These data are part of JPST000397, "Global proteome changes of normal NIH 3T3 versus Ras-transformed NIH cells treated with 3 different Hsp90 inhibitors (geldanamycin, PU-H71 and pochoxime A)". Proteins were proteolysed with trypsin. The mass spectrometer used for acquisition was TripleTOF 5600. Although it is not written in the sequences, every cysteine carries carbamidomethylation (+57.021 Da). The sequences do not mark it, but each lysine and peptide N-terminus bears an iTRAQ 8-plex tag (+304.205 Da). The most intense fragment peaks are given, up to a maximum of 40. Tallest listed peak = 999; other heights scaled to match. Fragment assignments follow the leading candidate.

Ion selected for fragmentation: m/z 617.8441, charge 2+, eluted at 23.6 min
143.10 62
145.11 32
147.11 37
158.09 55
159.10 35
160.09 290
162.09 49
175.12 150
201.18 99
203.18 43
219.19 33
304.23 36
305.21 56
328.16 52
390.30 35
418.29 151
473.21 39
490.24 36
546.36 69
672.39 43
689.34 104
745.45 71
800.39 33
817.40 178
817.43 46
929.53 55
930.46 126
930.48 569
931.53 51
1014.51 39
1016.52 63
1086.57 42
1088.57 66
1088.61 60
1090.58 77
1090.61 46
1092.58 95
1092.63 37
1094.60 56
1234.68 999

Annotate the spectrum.
y1 = 175.12 | y3 = 490.24 | y5 = 689.34 | y6 = 817.40 | b1 = 418.29 | b2 = 546.36 | b4 = 745.45 | b5 = 931.53 | y3-17 = 473.21 | a1 = 390.30 | precursor = 1234.68 | int(QAQ) = 328.16

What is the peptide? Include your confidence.
LQAQWER
Match confidence: secure, 98%

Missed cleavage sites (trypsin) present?
Zero.

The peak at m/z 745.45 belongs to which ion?
Peak m/z 745.45 -> b4: the first 4 residues (LQAQ), charge 1+.

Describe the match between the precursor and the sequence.
The mass error is -2.9 ppm, as the calculated m/z is 617.8459.

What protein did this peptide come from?
Scaffold attachment factor B1 (Safb, D3YXK2), residues 654 to 660; number of other genes with the same peptide: 1.